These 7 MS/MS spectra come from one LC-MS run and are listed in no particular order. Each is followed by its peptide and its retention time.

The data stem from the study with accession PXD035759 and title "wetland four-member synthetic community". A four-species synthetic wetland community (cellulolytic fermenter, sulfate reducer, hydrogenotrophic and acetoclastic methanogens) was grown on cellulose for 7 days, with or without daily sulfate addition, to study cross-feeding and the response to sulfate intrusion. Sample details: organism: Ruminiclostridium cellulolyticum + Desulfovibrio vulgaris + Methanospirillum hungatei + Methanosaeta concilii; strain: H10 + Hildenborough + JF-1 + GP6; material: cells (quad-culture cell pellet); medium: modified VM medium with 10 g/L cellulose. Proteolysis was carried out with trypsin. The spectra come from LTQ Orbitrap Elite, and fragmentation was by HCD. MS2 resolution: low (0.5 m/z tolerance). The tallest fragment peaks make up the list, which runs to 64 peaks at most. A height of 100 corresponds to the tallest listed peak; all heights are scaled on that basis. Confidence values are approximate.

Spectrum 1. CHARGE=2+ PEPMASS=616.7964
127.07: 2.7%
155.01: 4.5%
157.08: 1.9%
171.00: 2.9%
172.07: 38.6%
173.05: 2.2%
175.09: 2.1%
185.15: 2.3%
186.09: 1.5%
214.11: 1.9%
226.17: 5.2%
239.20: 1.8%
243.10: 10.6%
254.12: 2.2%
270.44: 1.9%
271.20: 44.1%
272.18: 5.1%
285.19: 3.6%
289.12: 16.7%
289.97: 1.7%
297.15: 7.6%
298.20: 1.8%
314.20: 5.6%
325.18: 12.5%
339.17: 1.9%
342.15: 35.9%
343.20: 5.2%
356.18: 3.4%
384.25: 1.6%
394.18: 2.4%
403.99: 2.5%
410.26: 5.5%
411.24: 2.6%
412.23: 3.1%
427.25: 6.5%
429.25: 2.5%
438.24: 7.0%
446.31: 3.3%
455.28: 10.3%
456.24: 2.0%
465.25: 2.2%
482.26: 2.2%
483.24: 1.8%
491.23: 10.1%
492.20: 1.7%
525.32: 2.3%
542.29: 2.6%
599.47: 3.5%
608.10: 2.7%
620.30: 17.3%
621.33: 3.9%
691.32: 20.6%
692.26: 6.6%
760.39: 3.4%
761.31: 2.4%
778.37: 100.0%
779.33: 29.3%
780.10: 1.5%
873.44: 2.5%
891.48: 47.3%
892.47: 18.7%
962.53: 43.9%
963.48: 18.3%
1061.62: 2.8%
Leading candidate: GNVAISAESDNR (prob. 99%)
Peak labels:
ion	m/z
b2-NH3	155.01
y1-H2O	157.08
b2	172.07
y1	175.09
a3	243.10
b3-NH3	254.12
b3	271.20
y2	289.12
a4	314.20
b4-NH3	325.18
b4	342.15
a5	427.25
b5-NH3	438.24
y8^2+	446.31
b5	455.28
b5 isotope	456.24
y4	491.23
y4 isotope	492.20
b6-NH3	525.32
b6	542.29
y5	620.30
y5 isotope	621.33
y6	691.32
y6 isotope	692.26
y7-H2O	760.39
y7	778.37
y7 isotope	779.33
y8-H2O	873.44
y8	891.48
y8 isotope	892.47
y9	962.53
y9 isotope	963.48
y10	1061.62
Eluted at 12.7 min

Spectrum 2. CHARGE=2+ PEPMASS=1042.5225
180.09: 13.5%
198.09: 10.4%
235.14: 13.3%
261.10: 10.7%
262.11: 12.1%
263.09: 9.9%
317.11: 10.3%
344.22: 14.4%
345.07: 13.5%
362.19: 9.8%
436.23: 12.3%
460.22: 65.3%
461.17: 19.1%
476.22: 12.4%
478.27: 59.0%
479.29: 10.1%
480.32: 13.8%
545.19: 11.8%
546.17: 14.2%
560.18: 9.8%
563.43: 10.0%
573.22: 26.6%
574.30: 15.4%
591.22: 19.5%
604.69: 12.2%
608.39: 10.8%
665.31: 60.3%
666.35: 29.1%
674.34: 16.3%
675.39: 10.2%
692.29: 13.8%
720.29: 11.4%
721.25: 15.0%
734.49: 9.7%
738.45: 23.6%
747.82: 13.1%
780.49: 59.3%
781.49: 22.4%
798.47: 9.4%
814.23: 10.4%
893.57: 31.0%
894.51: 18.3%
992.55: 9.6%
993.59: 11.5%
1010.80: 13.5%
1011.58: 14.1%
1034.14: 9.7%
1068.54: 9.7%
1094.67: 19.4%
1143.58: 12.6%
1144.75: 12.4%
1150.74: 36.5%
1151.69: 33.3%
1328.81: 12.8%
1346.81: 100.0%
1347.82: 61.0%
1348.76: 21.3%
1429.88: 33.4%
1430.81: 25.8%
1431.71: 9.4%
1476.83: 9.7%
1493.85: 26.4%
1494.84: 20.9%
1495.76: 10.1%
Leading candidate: DFNTIM[Oxidation]PVGTVLDGQYGLK (prob. 99%)
Peak labels:
ion	m/z
a2	235.14
b4-H2O	460.22
b4	478.27
b4 isotope	479.29
y4	480.32
a5	563.43
b5	591.22
y5	608.39
y6	665.31
y6 isotope	666.35
b6-H2O	720.29
b6	738.45
y7	780.49
y7 isotope	781.49
y8	893.57
y8 isotope	894.51
y9	992.55
y11	1150.74
y11 isotope	1151.69
y13-H2O	1328.81
y13	1346.81
y13 isotope	1347.82
b14	1476.83
y14	1493.85
y14 isotope	1494.84
Eluted at 49.4 min

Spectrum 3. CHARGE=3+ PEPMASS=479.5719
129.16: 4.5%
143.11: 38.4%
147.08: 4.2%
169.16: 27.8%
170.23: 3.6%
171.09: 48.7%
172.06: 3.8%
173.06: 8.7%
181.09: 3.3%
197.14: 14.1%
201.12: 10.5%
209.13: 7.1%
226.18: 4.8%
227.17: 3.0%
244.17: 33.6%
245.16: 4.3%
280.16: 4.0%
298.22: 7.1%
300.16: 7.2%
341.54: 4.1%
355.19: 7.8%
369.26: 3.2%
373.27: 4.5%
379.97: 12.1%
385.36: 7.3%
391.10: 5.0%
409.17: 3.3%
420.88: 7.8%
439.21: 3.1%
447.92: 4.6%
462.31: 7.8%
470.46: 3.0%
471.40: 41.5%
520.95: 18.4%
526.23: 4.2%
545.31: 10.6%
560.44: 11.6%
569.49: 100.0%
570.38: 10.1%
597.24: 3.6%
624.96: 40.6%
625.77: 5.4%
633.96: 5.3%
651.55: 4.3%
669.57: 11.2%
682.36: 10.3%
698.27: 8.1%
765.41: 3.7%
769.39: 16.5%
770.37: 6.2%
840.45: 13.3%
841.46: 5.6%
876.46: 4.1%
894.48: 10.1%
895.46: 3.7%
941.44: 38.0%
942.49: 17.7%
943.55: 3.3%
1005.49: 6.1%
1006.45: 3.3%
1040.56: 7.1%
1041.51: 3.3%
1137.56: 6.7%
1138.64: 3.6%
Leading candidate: VAEPVTASHGDEPK (prob. 99%)
Peak labels:
ion	m/z
y1-H2O	129.16
a2	143.11
y1	147.08
b2	171.09
y2-H2O	226.18
y2	244.17
b3	300.16
y3-H2O	355.19
y3	373.27
y11^3+	379.97
y7^2+	385.36
y8^2+	420.88
y9^2+	471.40
y10^2+	520.95
y5	545.31
y11-H2O^2+	560.44
y11^2+	569.49
y12-H2O^2+	624.96
y12^2+	633.96
y13^2+	669.57
y6	682.36
y7	769.39
y7 isotope	770.37
y8	840.45
y8 isotope	841.46
y9	941.44
y9 isotope	942.49
y10	1040.56
y10 isotope	1041.51
y11	1137.56
y11 isotope	1138.64
Eluted at 11.0 min

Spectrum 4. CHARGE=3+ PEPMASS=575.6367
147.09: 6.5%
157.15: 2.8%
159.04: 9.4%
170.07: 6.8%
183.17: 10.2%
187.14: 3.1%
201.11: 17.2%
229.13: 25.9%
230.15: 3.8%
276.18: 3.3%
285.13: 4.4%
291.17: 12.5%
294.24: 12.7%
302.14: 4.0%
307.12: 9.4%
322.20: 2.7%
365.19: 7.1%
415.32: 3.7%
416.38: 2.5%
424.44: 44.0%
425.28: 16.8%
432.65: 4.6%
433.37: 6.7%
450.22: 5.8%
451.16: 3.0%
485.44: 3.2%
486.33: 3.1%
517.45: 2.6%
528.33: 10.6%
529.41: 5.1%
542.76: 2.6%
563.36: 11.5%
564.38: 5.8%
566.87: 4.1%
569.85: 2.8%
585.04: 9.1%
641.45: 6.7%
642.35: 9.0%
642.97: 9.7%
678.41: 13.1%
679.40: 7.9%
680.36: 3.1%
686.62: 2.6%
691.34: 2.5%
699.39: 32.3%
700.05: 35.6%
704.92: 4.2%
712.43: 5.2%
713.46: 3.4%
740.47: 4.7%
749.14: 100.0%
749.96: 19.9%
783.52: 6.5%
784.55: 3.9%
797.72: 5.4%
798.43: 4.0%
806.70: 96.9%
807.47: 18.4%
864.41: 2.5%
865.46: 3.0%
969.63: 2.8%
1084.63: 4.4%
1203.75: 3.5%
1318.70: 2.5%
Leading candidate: LDVNDRTQAAIYAFK (prob. 99%)
Peak labels:
ion	m/z
y1	147.09
y3^2+	183.17
a2	201.11
b2	229.13
y2-H2O	276.18
y2	294.24
y3	365.19
y4	528.33
y4 isotope	529.41
b10^2+	542.76
y10^2+	585.04
y5	641.45
y11^2+	642.35
y12^2+	699.39
y6	712.43
y13^2+	749.14
y7	783.52
y7 isotope	784.55
y14^2+	806.70
b10	1084.63
Eluted at 36.2 min

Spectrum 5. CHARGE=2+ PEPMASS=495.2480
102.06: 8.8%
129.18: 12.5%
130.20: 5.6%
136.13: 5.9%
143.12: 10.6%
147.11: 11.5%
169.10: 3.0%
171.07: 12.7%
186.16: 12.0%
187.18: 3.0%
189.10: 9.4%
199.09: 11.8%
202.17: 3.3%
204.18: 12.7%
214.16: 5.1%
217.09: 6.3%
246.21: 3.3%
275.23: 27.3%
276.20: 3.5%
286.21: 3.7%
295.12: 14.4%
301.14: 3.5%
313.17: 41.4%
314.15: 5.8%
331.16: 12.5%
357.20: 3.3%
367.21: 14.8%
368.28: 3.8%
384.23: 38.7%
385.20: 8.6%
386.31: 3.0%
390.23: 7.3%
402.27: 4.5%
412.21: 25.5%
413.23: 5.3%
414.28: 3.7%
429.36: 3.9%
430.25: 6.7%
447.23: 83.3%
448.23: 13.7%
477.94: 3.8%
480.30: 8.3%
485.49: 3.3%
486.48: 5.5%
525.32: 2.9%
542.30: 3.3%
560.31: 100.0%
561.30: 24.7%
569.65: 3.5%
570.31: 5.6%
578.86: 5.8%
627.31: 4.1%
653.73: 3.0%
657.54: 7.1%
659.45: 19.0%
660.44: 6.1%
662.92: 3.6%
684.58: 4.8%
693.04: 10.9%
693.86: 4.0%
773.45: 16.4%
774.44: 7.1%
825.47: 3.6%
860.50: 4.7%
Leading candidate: ESNVLGDAGK (prob. 99%)
Peak labels:
ion	m/z
a1	102.06
y1-H2O	129.18
y1	147.11
y2-H2O	186.16
a2	189.10
b2-H2O	199.09
y2	204.18
b2	217.09
y3	275.23
b3-H2O	313.17
b3	331.16
y4	390.23
a4	402.27
b4-H2O	412.21
y5	447.23
y5 isotope	448.23
b5-H2O	525.32
y6-H2O	542.30
y6	560.31
y6 isotope	561.30
y7	659.45
y7 isotope	660.44
y8	773.45
y8 isotope	774.44
b9-H2O	825.47
y9	860.50
Eluted at 13.0 min

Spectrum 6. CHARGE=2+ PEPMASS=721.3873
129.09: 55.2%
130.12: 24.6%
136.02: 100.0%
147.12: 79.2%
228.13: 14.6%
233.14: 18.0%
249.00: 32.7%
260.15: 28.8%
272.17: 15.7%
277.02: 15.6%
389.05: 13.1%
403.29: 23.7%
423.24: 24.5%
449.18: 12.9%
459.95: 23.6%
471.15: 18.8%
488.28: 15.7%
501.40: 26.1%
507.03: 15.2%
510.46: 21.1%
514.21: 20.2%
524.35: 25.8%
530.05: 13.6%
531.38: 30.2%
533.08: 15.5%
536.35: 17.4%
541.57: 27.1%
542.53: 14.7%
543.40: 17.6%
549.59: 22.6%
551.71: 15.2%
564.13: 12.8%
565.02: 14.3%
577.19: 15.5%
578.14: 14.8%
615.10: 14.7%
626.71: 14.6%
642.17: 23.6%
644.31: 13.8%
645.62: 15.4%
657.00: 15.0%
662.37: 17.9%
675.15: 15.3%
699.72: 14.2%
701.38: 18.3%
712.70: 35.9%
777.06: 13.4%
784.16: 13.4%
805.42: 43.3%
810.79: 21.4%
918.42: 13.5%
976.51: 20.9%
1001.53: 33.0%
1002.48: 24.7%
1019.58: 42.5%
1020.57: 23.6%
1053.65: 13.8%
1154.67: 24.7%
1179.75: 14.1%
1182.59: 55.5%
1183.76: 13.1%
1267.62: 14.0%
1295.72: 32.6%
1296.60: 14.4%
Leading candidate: RDIEQYITYLK (prob. 99%)
Peak labels:
ion	m/z
a1	129.09
immonium Y	136.02
y1	147.12
y2	260.15
b2	272.17
y3	423.24
b7^2+	459.95
b8^2+	510.46
b4	514.21
y4	524.35
prec-H2O^2+	712.70
b6	805.42
b7	918.42
b8-H2O	1001.53
b8	1019.58
b8 isotope	1020.57
b9	1182.59
b9 isotope	1183.76
b10	1295.72
b10 isotope	1296.60
Eluted at 46.9 min

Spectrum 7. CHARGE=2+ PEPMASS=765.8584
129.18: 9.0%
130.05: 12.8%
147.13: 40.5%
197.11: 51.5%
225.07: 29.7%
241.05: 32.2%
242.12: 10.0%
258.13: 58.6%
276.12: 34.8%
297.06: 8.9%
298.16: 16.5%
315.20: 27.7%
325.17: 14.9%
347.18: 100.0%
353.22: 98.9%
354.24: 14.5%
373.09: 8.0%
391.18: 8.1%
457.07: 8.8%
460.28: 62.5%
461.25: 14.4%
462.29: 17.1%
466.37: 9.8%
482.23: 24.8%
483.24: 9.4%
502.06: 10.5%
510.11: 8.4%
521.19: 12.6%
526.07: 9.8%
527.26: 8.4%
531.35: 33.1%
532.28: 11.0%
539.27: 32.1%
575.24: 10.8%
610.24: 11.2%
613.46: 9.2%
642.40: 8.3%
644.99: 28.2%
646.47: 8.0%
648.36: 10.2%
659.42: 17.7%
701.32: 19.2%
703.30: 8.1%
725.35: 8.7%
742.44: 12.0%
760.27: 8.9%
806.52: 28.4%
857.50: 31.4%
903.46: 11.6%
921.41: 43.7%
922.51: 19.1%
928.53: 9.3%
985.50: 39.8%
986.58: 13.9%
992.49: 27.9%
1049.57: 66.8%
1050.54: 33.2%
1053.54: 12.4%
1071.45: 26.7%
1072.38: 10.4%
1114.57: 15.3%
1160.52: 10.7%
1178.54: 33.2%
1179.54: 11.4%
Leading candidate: [Gln->pyro-Glu]-QIQEGADM[Oxidation]QALAEK (prob. 99%)
Peak labels:
ion	m/z
y1-H2O	129.18
y1-NH3	130.05
y1	147.13
a2	197.11
b2	225.07
y2-H2O	258.13
y2	276.12
a3	325.17
y3	347.18
b3	353.22
b3 isotope	354.24
y4	460.28
b4	482.23
b4 isotope	483.24
b5-H2O	521.19
y5	531.35
y5 isotope	532.28
b5	539.27
b6	610.24
y6-NH3	642.40
y6	659.42
b7	725.35
y7	806.52
y8-H2O	903.46
y8	921.41
y8 isotope	922.51
y9	992.49
y10	1049.57
y10 isotope	1050.54
b10	1071.45
b10 isotope	1072.38
y11-H2O	1160.52
y11	1178.54
y11 isotope	1179.54
Eluted at 27.0 min